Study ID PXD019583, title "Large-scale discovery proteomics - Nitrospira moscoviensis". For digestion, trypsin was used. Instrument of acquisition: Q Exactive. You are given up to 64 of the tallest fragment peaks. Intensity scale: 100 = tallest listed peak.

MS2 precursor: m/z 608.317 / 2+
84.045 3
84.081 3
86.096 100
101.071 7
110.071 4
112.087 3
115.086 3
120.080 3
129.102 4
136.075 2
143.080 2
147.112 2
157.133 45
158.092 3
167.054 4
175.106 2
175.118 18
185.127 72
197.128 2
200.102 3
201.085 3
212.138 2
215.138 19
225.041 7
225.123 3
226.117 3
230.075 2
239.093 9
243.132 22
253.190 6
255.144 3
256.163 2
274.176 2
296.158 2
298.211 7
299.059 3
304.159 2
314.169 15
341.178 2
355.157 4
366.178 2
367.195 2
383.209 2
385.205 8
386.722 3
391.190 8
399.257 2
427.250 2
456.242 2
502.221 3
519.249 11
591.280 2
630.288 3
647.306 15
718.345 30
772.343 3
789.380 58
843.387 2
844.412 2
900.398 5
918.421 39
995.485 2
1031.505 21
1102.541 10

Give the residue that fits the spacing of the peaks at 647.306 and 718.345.
Peak-to-peak difference 71.039; matches alanine (A), residue mass 71.037.

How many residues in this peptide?
11 residues.

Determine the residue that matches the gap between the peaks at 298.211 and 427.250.
The spacing of 129.039 matches glutamate (E), whose residue mass is 129.043.

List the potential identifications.
IALEAAQQSER
Chance of being right: 99%

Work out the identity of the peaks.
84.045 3 Imm-E-H2O
84.081 3 ?
86.096 100 Imm-L/I
101.071 7 Imm-Q
110.071 4 ?
112.087 3 Imm-R-NH3
115.086 3 AA-CO internal
120.080 3 ?
129.102 4 ?
136.075 2 ?
143.080 2 AA internal
147.112 2 ?
157.133 45 a2+
158.092 3 y1-NH3+
167.054 4 ?
175.106 2 ?
175.118 18 y1+
185.127 72 b2+
197.128 2 ?
200.102 3 AQ internal
201.085 3 EA internal
212.138 2 ?
215.138 19 LE-CO internal
225.041 7 ?
225.123 3 LE-H2O internal
226.117 3 ?
230.075 2 ?
239.093 9 ?
243.132 22 LE internal
253.190 6 ?
255.144 3 ?
256.163 2 ?
274.176 2 ?
296.158 2 ALE-H2O internal
298.211 7 b3+
299.059 3 ?
304.159 2 y2+
314.169 15 ALE internal
341.178 2 ?
355.157 4 ?
366.178 2 ?
367.195 2 ?
383.209 2 ?
385.205 8 ALEA internal
386.722 3 ?
391.190 8 y3+
399.257 2 a4+
427.250 2 b4+
456.242 2 ?
502.221 3 y4-NH3+
519.249 11 y4+
591.280 2 ?
630.288 3 ?
647.306 15 y5+
718.345 30 y6+
772.343 3 ?
789.380 58 y7+
843.387 2 ?
844.412 2 ?
900.398 5 ?
918.421 39 y8+
995.485 2 ?
1031.505 21 y9+
1102.541 10 y10+